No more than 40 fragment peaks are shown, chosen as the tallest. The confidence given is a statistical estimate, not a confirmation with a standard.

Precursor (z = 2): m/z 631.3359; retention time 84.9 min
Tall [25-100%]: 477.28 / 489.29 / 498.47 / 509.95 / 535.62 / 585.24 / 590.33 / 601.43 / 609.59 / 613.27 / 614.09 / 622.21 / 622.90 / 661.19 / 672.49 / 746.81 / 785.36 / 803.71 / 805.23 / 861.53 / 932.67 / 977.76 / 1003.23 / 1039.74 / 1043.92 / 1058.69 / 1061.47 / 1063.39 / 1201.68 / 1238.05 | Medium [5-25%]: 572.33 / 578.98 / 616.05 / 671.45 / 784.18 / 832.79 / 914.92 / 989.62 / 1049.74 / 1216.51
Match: LSEFLSSAEIR[Label:13C(6)15N(4)] (secure, 99%)
Modifications: a heavy SILAC label on R11 | Molecular formula: C49[13C]6H90N10[15N]4O19 | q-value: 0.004 | Measured neutral mass: 1260.657 Da | Order not fixed by the main ion series: L1-S2, A8-R11
Fragment assignments: 477.28 = b4, 498.47 = y4, 572.33 = b5-H2O, 585.24 = y5, 590.33 = b5, 622.21 = p-H2O++, 672.49 = y6, 785.36 = y7, 932.67 = y8, 1061.47 = y9

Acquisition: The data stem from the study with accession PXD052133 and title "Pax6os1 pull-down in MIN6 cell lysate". The sample material stems from Mus musculus. Conditions of this sample: strain: MIN6; material: cell lysate; treatment: RNA pull-down; bait: Pax6os1 (heavy) mixed with Slc16a1 3' UTR control (light). The protein sample was treated with trypsin for digestion. Instrument = Orbitrap Fusion; fragmentation = CID. Fragment tolerance: 0.5 m/z.